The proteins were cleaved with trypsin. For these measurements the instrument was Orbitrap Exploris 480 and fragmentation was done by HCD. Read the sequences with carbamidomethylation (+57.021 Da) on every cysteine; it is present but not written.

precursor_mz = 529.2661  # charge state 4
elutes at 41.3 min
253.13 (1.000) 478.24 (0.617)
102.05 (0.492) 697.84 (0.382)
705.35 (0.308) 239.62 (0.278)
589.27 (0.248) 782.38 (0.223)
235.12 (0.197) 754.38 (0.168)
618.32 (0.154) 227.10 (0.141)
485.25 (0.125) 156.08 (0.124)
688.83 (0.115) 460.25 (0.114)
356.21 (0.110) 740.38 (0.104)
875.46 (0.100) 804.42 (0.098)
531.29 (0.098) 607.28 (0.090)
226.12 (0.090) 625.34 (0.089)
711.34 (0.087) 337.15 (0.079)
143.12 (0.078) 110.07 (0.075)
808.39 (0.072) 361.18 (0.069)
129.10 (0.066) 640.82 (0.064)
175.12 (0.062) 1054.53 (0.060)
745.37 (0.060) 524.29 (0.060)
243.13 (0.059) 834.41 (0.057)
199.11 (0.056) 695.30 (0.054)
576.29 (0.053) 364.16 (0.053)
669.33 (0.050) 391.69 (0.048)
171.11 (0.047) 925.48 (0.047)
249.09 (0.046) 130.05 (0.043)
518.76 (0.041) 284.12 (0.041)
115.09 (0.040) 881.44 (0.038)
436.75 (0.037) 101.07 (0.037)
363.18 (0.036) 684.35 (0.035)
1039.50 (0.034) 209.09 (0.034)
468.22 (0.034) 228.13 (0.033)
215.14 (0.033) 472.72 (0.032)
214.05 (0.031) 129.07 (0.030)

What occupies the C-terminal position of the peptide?
The residue is histidine (H).

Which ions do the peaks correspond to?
{"y1": 156.08, "y2": 253.13, "y4": 478.24, "y4++": 239.62, "y5": 607.28, "y8": 834.41, "b2": 129.07, "b6": 524.29, "b7": 625.34, "b10": 925.48, "b11": 1054.53, "b12++": 576.29, "b13++": 640.82, "b14++": 669.33, "b15++": 697.84, "b16++": 754.38, "y2-H2O": 235.12, "y3-H2O": 363.18, "y3-NH3": 364.16, "y5-H2O": 589.27, "b11-H2O++": 518.76, "b15-H2O++": 688.83, "b16-H2O++": 745.37, "a2": 101.07, "internal GL-CO": 143.12, "internal GL": 171.11, "internal EP-CO": 199.11, "internal EP-H2O": 209.09, "internal LE-CO": 215.14, "internal PQ": 226.12, "internal EP": 227.10, "internal GGL": 228.13, "internal LE": 243.13, "internal PEG": 284.12, "immonium E": 102.05, "immonium H": 110.07}

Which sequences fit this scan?
AGARPATKGDEPEGGLEPQPH [fairly confident, 90%]

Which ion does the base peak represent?
m/z: 253.13 | Ion: y2 | Description: the last 2 residues (PH), charge 1+

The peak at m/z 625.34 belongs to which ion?
The signal at m/z 625.34 corresponds to b7, namely the first 7 residues (AGARPAT), charge 1+.

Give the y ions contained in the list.
y1, y2, y4, y5 and y8.

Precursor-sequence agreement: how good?
With a calculated m/z of 529.2620, the error comes to +7.8 ppm.